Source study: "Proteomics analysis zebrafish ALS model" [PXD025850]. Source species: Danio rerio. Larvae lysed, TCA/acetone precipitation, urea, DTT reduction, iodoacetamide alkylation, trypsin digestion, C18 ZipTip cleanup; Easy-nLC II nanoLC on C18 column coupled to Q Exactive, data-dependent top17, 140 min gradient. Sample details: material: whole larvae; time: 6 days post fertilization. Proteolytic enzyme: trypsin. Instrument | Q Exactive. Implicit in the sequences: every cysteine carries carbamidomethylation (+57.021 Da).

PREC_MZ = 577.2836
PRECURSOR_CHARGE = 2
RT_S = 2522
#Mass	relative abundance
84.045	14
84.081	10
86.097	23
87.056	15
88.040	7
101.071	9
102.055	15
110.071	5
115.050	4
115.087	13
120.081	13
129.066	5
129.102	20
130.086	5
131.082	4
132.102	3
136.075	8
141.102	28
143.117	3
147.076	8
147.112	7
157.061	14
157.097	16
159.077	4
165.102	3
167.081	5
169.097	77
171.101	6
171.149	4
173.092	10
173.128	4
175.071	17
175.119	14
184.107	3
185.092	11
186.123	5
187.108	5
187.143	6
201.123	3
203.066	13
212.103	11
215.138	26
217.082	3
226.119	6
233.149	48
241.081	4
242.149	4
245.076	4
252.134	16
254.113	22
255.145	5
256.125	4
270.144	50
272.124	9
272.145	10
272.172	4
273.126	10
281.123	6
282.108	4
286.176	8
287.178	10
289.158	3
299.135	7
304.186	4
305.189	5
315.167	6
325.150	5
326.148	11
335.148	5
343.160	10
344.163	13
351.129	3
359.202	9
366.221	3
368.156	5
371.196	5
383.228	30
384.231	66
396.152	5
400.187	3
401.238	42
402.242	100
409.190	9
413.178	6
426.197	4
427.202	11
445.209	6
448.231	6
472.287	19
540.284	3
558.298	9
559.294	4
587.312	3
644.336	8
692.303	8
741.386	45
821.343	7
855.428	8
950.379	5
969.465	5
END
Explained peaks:
ion	m/z
y1	175.119
y2	272.172
y3	359.202
y4	472.287
y5	587.312
y6	644.336
y7	741.386
y7++	371.196
y8	855.428
y9	969.465
b2	185.092
b3	299.135
b4	413.178
y2-NH3	255.145
b2-H2O	167.081
b3-H2O	281.123
b3-NH3	282.108
b4-NH3	396.152
a2	157.097
imm L/I	86.097
imm N	87.056
imm D	88.040
Proposed peptide: SPNNPGDISPR
Confidence: very high, 99%
Competing matches: none found
Modifications: none; Chemical formula: C47H76N16O18; Calculated monoisotopic mass: 1152.5523 Da; Bonds covered: 9 of 10; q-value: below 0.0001; Precursor neutral mass: 1152.553 Da; Order taken from the database: S1-P2